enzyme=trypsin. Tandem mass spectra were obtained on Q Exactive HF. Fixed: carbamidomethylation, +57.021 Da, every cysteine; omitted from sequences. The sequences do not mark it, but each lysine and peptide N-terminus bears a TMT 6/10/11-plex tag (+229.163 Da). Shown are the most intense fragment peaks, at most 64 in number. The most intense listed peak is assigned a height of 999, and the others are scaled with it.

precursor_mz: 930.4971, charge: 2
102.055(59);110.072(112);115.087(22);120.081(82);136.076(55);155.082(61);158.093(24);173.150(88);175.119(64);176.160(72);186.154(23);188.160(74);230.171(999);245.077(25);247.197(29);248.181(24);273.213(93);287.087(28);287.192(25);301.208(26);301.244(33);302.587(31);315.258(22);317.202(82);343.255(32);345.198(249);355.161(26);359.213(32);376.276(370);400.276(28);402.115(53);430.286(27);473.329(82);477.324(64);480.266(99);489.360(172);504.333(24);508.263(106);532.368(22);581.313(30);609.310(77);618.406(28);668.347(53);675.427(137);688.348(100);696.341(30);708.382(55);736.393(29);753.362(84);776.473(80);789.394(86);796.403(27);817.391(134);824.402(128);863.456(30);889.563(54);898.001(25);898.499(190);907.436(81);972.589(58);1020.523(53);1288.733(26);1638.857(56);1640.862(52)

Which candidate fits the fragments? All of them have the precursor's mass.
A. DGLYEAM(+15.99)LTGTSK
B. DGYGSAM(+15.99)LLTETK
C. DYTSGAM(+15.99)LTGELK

C, peptide DYTSGAM(+15.99)LTGELK.

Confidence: 99%
Peak assignments: 376.276: y1 | 489.360: y2 | 618.406: y3 | 675.427: y4 | 776.473: y5 | 889.563: y6 | 345.198: b1 | 508.263: b2 | 609.310: b3 | 696.341: b4 | 753.362: b5 | 824.402: b6 | 972.589: y7-CH4SO | 1288.733: y11-CH4SO | 907.436: b7-CH4SO | 1020.523: b8-CH4SO | 317.202: a1 | 480.266: a2 | 581.313: a3 | 668.347: a4 | 796.403: a6 | 898.499: precursor-CH4SO 2+ | 102.055: imm. E | 136.076: imm. Y | 230.171: intact tag